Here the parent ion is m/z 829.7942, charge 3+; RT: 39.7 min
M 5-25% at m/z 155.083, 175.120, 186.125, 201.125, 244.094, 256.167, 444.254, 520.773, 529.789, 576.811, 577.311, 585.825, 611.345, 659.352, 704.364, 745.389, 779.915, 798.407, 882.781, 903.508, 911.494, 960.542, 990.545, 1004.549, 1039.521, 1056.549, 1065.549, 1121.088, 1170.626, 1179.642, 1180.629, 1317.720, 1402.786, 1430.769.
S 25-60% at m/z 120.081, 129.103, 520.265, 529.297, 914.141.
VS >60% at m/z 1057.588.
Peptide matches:
  MGRPVFGPAGSIFLPGSTVVQEIK 90%
PTMs: none; Formula: C114H183N29O31S; Monoisotopic mass: 2486.3356 Da; Error: +10.1 ppm; Share of listed intensity explained: 61%; Bonds covered: 6 of 23; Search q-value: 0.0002; Protein: Outer membrane protein assembly factor BamB, contains PQQ-like beta-propeller repeat (SAMN02745219_01514, A0A1M6FQJ2)
Matched peaks: 120.081: F immonium, 129.103: y(1)-H2O, 155.083: internal-GP, 201.125: internal-SI, 520.265: b(11)-H2O 2+, 529.297: y(10) 2+, 576.811: b(12)-H2O 2+, 577.311: b(12)-H2O 2+ 13C, 659.352: b(13) 2+, 745.389: b(7), 903.508: y(8), 960.542: y(9), 1039.521: b(11)-H2O, 1057.588: y(10), 1170.626: b(12), 1317.720: y(12), 1430.769: b(14)

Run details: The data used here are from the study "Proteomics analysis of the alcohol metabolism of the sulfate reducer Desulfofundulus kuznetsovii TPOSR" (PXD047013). Organism of origin: Desulfofundulus sp. TPOSR. Sample details: strain: TPOSR (DSM 110707); genome: GCF_011393055.1; material: cells; treatment: lactate (20 mM) as electron donor; time: mid-exponential phase. enzyme=trypsin. For these measurements the instrument was Orbitrap Exploris 480 and fragmentation was done by HCD.